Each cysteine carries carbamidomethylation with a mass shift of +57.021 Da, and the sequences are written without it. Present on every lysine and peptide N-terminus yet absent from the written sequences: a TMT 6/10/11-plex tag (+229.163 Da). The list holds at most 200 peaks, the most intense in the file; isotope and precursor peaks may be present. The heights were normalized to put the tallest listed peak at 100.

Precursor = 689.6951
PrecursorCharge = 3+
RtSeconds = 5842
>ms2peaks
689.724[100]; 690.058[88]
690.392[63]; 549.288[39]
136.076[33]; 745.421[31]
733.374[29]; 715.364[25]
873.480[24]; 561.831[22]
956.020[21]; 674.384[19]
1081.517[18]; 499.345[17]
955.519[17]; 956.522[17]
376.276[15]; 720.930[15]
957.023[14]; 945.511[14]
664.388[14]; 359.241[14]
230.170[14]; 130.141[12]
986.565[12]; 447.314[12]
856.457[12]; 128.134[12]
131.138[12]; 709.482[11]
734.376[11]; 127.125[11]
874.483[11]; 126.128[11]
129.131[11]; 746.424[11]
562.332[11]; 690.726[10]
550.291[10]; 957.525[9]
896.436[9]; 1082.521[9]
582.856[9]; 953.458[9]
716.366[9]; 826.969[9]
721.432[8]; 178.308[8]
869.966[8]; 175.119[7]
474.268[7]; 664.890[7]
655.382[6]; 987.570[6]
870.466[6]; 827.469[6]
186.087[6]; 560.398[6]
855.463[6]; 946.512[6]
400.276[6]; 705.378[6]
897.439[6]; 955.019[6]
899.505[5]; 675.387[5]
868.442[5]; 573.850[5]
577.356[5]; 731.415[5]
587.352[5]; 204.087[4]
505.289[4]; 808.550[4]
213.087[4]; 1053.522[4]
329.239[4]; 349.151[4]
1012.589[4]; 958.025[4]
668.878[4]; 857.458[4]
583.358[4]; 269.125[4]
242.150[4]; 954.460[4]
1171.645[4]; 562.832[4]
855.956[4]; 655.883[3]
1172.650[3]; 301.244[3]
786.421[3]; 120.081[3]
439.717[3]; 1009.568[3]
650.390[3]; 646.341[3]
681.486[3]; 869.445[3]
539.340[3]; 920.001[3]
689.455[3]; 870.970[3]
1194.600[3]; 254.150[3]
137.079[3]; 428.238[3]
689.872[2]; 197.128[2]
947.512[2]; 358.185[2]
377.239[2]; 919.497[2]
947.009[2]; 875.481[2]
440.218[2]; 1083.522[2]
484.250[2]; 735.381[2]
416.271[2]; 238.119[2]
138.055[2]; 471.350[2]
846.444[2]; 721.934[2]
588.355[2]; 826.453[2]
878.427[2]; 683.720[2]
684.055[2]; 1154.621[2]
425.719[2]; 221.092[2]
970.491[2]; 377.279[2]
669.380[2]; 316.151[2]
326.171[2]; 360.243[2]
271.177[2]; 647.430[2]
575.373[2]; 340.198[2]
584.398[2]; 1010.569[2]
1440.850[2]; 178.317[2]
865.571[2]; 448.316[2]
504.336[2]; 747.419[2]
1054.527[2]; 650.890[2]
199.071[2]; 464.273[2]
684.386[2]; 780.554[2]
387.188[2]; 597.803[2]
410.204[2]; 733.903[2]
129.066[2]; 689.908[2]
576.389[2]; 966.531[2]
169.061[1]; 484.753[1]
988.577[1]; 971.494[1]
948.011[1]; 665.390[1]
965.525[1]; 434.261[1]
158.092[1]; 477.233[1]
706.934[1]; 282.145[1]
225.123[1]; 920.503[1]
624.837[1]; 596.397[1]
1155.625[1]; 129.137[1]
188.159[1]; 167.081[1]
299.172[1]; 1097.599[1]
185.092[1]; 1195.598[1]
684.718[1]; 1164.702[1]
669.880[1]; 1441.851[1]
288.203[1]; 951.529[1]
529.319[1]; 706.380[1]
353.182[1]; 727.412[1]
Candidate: FGDPSYGQLQASLDALR
Match confidence: 99%
PTMs: only the fixed ones; Matched intensity: 42%; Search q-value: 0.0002; Precursor neutral mass: 2066.063 Da
Fragment assignments: 175.119 = y1 +R | 288.203 = y2 +L | 359.241 = y3 +A | 474.268 = y4 +D | 587.352 = y5 +L | 674.384 = y6 +S | 745.421 = y7 +A | 873.480 = y8 +Q | 986.565 = y9 +L | 1171.645 = y11 +GQ | 377.239 = b1 +F | 434.261 = b2 +G | 549.288 = b3 +D | 646.341 = b4 +P | 733.374 = b5 +S | 896.436 = b6 +Y | 953.458 = b7 +G | 1081.517 = b8 +Q | 1194.600 = b9 +L | 158.092 = y1-NH3 | 271.177 = y2-NH3 | 727.412 = y7-H2O | 855.463 = y8-H2O | 856.457 = y8-NH3 | 428.238 = y8-H2O(2+) | 1097.599 = y10-NH3 | 1154.621 = y11-NH3 | 715.364 = b5-H2O | 878.427 = b6-H2O | 705.378 = a5 | 868.442 = a6 | 1053.522 = a8 | 167.081 = internal-PS-H2O | 185.092 = internal-PS | 186.087 = internal-GQ | 213.087 = internal-DP | 221.092 = internal-YG | 242.150 = internal-QL | 299.172 = internal-GQL | 316.151 = internal-SLD | 349.151 = internal-YGQ | 387.188 = internal-ASLD | 120.081 = Imm-F | 136.076 = Imm-Y | 230.170 = cleaved tag | 126.128 = tag reporter | 127.125 = tag reporter | 128.134 = tag reporter | 129.131 = tag reporter | 129.137 = tag reporter | 130.141 = tag reporter | 131.138 = tag reporter | 137.079 = Imm-Y isotope | 360.243 = y3 isotope | 550.291 = b3 isotope | 588.355 = y5 isotope | 675.387 = y6 isotope | 706.380 = a5 isotope | 716.366 = b5-H2O isotope | 734.376 = b5 isotope | 735.381 = b5 2nd isotope | 746.424 = y7 isotope | 857.458 = y8-NH3 isotope | 869.445 = a6 isotope | 874.483 = y8 isotope | 875.481 = y8 2nd isotope | 897.439 = b6 isotope | 954.460 = b7 isotope | 987.570 = y9 isotope | 988.577 = y9 2nd isotope | 1054.527 = a8 isotope | 1082.521 = b8 isotope | 1083.522 = b8 2nd isotope | 1155.625 = y11-NH3 isotope | 1172.650 = y11 isotope | 1195.598 = b9 isotope

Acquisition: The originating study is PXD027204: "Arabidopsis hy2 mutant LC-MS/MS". Source species: Arabidopsis thaliana. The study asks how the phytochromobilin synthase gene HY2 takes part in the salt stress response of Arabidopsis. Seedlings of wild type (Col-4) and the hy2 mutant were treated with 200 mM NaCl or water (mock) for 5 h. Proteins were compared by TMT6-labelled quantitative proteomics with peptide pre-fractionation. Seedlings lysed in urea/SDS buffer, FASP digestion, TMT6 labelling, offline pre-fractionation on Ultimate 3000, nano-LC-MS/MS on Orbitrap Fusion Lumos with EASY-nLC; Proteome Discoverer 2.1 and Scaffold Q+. Proteolysis: trypsin. These are HCD spectra acquired on Orbitrap Fusion Lumos.